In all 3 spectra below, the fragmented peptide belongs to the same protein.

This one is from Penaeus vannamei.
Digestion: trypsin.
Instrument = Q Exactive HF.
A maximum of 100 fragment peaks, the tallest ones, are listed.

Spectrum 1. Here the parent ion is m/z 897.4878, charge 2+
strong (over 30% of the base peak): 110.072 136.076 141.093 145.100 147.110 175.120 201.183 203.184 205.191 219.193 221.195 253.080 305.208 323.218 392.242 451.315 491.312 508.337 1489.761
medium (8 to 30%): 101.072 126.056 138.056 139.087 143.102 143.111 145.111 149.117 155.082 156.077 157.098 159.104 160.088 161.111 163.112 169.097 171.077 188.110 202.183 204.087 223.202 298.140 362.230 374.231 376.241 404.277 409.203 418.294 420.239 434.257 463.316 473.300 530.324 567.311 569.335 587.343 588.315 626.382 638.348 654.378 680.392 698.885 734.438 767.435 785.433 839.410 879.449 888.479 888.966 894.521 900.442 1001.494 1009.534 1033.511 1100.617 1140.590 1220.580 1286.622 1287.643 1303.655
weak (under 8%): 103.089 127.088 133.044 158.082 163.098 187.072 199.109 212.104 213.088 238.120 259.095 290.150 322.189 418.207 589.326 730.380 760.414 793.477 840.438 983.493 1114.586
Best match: (itraq8)-SVYMDTLGDGK(itraq8)
Assignment confidence: 99%
Close rivals: none
Assignments: 136.076: Imm-Y; 392.242: b1; 451.315: y1; 463.316: a2; 473.300: b2-18; 491.312: b2; 508.337: y2; 626.382: a3; 654.378: b3; 680.392: y4; 793.477: y5; 888.479: prec-18^2; 888.966: prec-17^2; 894.521: y6; 900.442: b5; 983.493: b6-18; 1001.494: b6; 1009.534: y7; 1114.586: b7; 1140.590: y8; 1286.622: b9; 1303.655: y9

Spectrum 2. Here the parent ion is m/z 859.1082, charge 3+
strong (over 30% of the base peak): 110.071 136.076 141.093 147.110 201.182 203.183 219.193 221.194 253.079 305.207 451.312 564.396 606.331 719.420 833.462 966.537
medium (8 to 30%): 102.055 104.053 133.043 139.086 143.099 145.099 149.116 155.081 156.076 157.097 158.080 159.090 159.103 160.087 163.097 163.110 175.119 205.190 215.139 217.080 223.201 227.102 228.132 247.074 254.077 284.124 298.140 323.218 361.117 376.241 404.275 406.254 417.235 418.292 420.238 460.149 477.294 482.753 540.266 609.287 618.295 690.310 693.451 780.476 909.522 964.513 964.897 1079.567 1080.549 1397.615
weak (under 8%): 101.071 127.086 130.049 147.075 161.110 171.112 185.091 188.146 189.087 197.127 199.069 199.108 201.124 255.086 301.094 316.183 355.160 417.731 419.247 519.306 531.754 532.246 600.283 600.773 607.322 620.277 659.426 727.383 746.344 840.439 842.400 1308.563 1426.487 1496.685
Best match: (itraq8)-TAEINMDC(cam)SAVLGESELK(itraq8)
Assignment confidence: 99%
Close rivals: none
Assignments: 102.055: Imm-E; 104.053: Imm-M; 133.043: Imm-C(cam); 361.117: internal NMD; 406.254: b1; 451.312: y1; 477.294: b2; 564.396: y2; 606.331: b3; 693.451: y3; 719.420: b4; 780.476: y4; 833.462: b5; 909.522: y5; 964.513: b6; 966.537: y6; 1308.563: b9-18; 1397.615: b10; 1496.685: b11

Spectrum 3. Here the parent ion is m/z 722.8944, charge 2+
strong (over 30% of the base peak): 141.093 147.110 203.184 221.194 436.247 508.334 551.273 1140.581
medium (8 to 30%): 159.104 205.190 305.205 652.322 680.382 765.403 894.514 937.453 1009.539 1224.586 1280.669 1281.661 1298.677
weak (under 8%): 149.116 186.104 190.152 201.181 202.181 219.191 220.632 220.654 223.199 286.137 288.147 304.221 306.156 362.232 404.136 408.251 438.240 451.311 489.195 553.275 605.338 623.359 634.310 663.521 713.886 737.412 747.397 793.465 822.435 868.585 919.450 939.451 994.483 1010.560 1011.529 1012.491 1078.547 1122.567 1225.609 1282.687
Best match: (itraq8)-MDTLGDGK(itraq8)
Assignment confidence: 99%
Close rivals: none
Assignments: 286.137: internal LGD; 408.251: a1; 436.247: b1; 451.311: y1; 508.334: y2; 551.273: b2; 623.359: y3; 634.310: b3-18; 652.322: b3; 680.382: y4; 713.886: prec-18^2; 737.412: a4; 747.397: b4-18; 765.403: b4; 793.465: y5; 822.435: b5; 894.514: y6; 919.450: b6-18; 937.453: b6; 994.483: b7; 1009.539: y7

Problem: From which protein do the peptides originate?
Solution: Oplophorus-luciferin 2-monooxygenase non-catalytic subunit (C7M84_006062, A0A423TG08).

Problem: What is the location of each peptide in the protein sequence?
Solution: TAEINMDCSAVLGESELK (55-72), SVYMDTLGDGK (330-340), MDTLGDGK (333-340).

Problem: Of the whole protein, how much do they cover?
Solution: The sequence coverage is 29 of 361 residues, equal to 8%.